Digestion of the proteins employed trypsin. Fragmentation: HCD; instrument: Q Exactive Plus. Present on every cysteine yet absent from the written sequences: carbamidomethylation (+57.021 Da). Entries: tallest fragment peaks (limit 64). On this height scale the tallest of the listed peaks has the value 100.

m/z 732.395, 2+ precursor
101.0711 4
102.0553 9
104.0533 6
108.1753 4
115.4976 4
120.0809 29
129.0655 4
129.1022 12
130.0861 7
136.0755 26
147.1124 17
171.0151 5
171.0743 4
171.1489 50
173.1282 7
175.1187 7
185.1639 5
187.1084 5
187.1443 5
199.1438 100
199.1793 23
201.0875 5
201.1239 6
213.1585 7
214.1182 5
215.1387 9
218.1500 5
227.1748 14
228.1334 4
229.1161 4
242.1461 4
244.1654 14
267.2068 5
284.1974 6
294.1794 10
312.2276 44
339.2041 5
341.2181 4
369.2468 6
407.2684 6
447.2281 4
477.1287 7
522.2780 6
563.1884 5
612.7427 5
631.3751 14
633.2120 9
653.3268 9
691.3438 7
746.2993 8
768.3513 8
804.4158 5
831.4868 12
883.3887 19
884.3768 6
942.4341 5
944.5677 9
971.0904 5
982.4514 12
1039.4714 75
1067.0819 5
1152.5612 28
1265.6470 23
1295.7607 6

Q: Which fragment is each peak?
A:
104.0533 → M immonium
120.0809 → F immonium
129.1022 → y1-H2O
130.0861 → y1-NH3
147.1124 → y1
171.1489 → a2
185.1639 → internal VL-CO
199.1438 → b2
199.1793 → internal LL-CO
201.1239 → internal DI-CO
213.1585 → internal VL
227.1748 → internal LL
229.1161 → internal DI
284.1974 → internal LLG
294.1794 → y2
312.2276 → b3
407.2684 → y3
477.1287 → internal DDMD
653.3268 → y5
768.3513 → y6
883.3887 → y7
982.4514 → y8
1039.4714 → y9
1152.5612 → y10
1265.6470 → y11

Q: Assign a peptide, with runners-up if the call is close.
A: VVLLGVDDMDIFK
Confidence: firm, 99%

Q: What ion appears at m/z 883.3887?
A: For m/z 883.3887, the assignment is y7: the last 7 residues (DDMDIFK), charge 1+.

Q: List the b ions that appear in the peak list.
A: b2 and b3.

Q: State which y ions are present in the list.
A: y1, y2, y3, y5, y6, y7, y8, y9, y10 and y11.